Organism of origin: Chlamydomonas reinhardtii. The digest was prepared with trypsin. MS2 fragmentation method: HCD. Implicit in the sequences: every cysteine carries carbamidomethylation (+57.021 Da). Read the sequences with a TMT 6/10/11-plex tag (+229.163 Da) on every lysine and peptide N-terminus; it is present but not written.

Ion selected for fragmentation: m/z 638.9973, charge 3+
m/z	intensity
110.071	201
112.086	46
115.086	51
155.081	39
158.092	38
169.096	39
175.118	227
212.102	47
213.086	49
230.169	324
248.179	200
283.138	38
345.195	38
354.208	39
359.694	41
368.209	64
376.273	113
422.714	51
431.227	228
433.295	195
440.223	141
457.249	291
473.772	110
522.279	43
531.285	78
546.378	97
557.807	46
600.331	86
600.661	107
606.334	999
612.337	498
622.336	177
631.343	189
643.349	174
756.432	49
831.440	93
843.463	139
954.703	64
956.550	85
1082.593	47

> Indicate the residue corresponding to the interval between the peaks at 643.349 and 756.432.
That is a gap of 113.083, so it matches leucine or isoleucine (L/I) (residue mass 113.084).

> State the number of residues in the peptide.
The peptide is 16 residues long.

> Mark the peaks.
175.118 y1 | 457.249 y5 | 643.349 y7 | 756.432 y8 | 843.463 y9 | 956.550 y10 | 345.195 b1 | 368.209 b4++ | 158.092 y1-NH3 | 440.223 y5-NH3 | 1082.593 y12-H3PO4 | 359.694 b4-NH3++ | 431.227 b6-H3PO4++ | 531.285 b8-H3PO4++ | 631.343 b10-H3PO4++ | 606.334 precursor-H3PO4+++ | 155.081 int PG | 212.102 int PGG | 283.138 int PGGA | 110.071 imm(H) | 112.086 imm(R-NH3) | 230.169 whole tag

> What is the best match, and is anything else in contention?
DRPHGS[+79.9663]ISISVPGGAR (99%)